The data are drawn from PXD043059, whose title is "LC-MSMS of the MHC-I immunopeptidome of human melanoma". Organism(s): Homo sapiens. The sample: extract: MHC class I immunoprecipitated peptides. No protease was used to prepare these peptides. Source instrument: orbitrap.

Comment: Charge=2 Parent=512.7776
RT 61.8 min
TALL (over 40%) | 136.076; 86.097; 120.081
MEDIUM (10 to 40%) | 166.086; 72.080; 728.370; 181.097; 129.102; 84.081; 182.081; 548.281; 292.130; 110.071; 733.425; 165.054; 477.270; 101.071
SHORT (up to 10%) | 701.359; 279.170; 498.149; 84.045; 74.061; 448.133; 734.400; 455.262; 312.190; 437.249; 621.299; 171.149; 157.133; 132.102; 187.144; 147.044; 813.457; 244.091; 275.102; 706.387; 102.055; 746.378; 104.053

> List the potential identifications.
YQKQPTIF
ID confidence: 95%

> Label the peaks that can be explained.
m/z 136.076: imm. Y
m/z 86.097: imm. L/I
m/z 120.081: imm. F
m/z 166.086: y1
m/z 728.370: b6-H2O
m/z 84.081: imm. K-NH3
m/z 548.281: b4
m/z 292.130: b2
m/z 733.425: y6
m/z 477.270: y4
m/z 101.071: imm. Q
m/z 279.170: y2
m/z 84.045: imm. Q-NH3
m/z 74.061: imm. T
m/z 455.262: internal KQPT
m/z 312.190: internal PTI
m/z 275.102: b2-NH3
m/z 746.378: b6

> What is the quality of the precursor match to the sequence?
Referenced to the computed m/z of 512.7767, the error is +1.7 ppm.

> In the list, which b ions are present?
b2, b4 and b6.

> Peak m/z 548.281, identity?
The peak at m/z 548.281 is b4: the first 4 residues (YQKQ), charge 1+.